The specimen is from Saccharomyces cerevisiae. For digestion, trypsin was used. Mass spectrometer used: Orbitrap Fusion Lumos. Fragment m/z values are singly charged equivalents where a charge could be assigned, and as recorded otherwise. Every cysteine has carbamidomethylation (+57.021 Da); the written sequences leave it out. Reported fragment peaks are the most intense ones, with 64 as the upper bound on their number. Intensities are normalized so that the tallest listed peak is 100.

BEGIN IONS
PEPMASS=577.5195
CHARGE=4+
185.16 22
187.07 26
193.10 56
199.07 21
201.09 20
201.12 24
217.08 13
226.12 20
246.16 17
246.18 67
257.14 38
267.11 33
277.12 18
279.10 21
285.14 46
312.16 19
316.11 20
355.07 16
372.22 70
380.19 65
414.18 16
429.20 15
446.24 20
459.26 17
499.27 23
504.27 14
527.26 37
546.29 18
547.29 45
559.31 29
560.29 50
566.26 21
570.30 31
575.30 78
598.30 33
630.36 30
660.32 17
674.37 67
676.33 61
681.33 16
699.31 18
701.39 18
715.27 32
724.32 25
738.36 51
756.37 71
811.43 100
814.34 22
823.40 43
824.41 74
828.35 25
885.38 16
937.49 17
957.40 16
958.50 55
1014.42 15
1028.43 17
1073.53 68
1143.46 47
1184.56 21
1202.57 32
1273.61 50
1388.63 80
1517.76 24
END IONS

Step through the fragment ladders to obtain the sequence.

From precursor m/z 577.5195 and charge 4+, the neutral mass comes to 2306.049 Da.

In the y series, reading runs from the C-terminus and begins at water plus a proton (19.018):
y2 246.18: +227.16 = a gap that may be K + V (this step gives no order)
y4 504.27: +258.09 = a mass that would fit E + E
y5 575.30: +71.03 = A
y6 674.37: +99.07 = V
y7 811.43: +137.06 = H
y8 958.50: +147.07 = F
y9 1073.53: +115.03 = D
y10 1202.57: +129.04 = E
y11 1273.61: +71.04 = A
y12 1388.63: +115.02 = D
How far from the last y ion to MH+? 918.43 = a gap of unknown composition

b-ion ladder, read starting at the N-terminus, from a single proton (1.007):
b ion 380.19: +379.18 = a gap of unknown composition
b ion 527.26: +147.07 = F
b ion 598.30: +71.04 = A
b ion 756.37: +158.07 = a gap that may be A + S, or G + T (this step gives no order)

Joining the ladders at b 756.37 and y 1388.63: 163.06 = Y

From these steps alone: [gap 379.18]FA[gap 158.07]YDAEDFHVA[gap 258.09][gap 227.16].

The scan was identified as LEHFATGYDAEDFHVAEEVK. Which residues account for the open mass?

Gap 379.18 -> LEH (379.186)
Gap 158.07 -> TG (158.069)
Gap 258.09 -> EE (258.085)
Gap 227.16 -> VK (227.163)
Total: 2306.049 Da calculated, 2306.049 Da from the precursor.

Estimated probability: 0.99
Fragment ions:
mz,ion
246.18,y2
504.27,y4
575.30,y5
674.37,y6
811.43,y7
958.50,y8
1073.53,y9
1202.57,y10
1273.61,y11
1388.63,y12
380.19,b3
527.26,b4
598.30,b5
756.37,b7
1184.56,y10-H2O
681.33,b6-H2O
738.36,b7-H2O
499.27,a4
570.30,a5
187.07,internal DA
201.09,internal AE
257.14,internal HF-CO
267.11,internal EH
279.10,internal YD
285.14,internal HF
316.11,internal DAE
414.18,internal EHF
429.20,internal VAEE